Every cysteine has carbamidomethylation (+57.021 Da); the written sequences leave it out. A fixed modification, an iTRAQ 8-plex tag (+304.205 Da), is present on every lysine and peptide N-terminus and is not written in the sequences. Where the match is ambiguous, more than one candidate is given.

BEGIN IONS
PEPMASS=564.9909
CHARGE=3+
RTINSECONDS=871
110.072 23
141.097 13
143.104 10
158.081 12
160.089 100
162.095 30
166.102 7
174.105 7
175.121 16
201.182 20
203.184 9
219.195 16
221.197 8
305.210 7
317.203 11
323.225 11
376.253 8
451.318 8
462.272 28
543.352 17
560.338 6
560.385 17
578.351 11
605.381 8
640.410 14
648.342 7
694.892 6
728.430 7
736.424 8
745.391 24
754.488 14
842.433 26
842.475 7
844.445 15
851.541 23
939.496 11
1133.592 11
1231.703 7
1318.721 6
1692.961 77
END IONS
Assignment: VRPPPPPADSVTR
Estimated confidence: near certain, 99%
PTMs: only the fixed ones
Molecular formula: C68[13C]7H125N22[15N]O21
Theoretical neutral mass: 1691.9626 Da
Error: -6.9 ppm
Intensity explained: 33%
Bond coverage: 8 of 12
Source protein: Amyloid beta precursor protein binding family B member 2 (Apbb2, Q9DBR4)
Position in protein: 721-733
Taxon: Mus musculus
Observed mass: 1691.951 Da
Peak labels: 175.12: y1 | 462.27: y4 | 543.35: b2-NH3 | 560.39: b2 | 640.41: b3-NH3 | 648.34: y6 | 745.39: y7 | 754.49: b4 | 842.43: y8 | 851.54: b5 | 939.50: y9 | 1133.59: y11 | 1231.70: b9 | 1318.72: b10

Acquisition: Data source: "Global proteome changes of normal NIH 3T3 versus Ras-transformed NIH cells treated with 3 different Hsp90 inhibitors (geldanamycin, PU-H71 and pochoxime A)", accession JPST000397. Species of origin: Mus musculus. Recorded for this sample: material: cultured fibroblast cells; time: 24 h treatment; medium: DMEM with 10% fetal bovine serum; mixed in run: normal NIH-3T3 and Ras-transformed NIH-3T3 cells treated with vehicle (DMSO), geldanamycin, PU-H71 or pochoxime A. The proteins underwent trypsin digestion. The experiment used TripleTOF 5600 as its mass spectrometer.